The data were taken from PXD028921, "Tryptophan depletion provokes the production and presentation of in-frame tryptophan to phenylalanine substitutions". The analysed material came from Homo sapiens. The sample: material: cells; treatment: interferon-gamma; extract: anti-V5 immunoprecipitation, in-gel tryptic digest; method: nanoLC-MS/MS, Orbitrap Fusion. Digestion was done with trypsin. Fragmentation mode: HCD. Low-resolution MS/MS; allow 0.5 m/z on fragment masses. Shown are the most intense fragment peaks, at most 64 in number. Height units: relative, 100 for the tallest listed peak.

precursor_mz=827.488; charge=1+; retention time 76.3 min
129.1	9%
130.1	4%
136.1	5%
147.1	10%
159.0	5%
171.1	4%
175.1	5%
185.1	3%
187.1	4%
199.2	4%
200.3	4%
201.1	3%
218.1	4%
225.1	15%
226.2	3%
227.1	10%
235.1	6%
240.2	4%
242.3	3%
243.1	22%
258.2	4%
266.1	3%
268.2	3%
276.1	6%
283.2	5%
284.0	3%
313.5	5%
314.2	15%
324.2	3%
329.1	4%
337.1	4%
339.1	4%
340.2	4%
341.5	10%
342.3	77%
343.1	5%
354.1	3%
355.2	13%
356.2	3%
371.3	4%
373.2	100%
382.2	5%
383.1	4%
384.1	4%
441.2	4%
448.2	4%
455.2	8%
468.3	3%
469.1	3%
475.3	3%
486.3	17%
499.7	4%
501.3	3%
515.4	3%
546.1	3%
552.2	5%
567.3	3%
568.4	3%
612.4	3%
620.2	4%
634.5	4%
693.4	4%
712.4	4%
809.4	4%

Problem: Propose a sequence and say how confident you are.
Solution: [Acetyl]-SLVIPEK (0.99)

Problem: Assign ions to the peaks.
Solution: y_3 = 373.2, b_3 = 342.3, b_2 = 243.1, y_4 = 486.3, b_2-H2O = 225.1, a_3 = 314.2, y_3-H2O = 355.2, y_1 = 147.1, y_1-H2O = 129.1, y_3-H2O M+1 = 356.2

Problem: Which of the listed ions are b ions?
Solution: b2 and b3.

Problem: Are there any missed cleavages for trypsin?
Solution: There are none.